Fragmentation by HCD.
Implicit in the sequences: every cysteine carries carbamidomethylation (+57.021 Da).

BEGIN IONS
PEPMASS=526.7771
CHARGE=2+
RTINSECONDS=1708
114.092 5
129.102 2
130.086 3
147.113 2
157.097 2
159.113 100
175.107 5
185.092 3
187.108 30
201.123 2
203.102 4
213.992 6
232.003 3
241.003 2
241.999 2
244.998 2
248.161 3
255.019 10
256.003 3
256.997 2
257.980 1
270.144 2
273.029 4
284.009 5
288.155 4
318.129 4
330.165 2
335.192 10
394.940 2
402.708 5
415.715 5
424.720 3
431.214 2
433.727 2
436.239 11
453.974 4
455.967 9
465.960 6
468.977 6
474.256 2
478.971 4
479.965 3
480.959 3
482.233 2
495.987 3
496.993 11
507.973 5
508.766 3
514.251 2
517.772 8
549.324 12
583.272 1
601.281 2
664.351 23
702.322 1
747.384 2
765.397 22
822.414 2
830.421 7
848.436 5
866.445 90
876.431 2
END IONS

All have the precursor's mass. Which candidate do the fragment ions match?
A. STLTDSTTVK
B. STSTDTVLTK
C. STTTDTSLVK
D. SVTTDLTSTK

SVTTDLTSTK, labeled D. b and y ions matched to peaks: 1 for A, 2 for B, 1 for C and 11 for D.

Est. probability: 99%
Fragment annotation: 129.102 y1-18 | 130.086 y1-17 | 147.113 y1 | 159.113 a2 | 175.107 int TT-28 | 185.092 int TT-18 | 187.108 b2 | 201.123 int VT | 203.102 int TT | 248.161 y2 | 270.144 b3-18 | 288.155 b3 | 318.129 int TTD | 330.165 int TDL | 335.192 y3 | 424.720 y8-18^2+ | 431.214 int TTDL | 433.727 y8^2+ | 436.239 y4 | 474.256 y9-18^2+ | 517.772 precursor-18^2+ | 549.324 y5 | 664.351 y6 | 747.384 y7-18 | 765.397 y7 | 848.436 y8-18 | 866.445 y8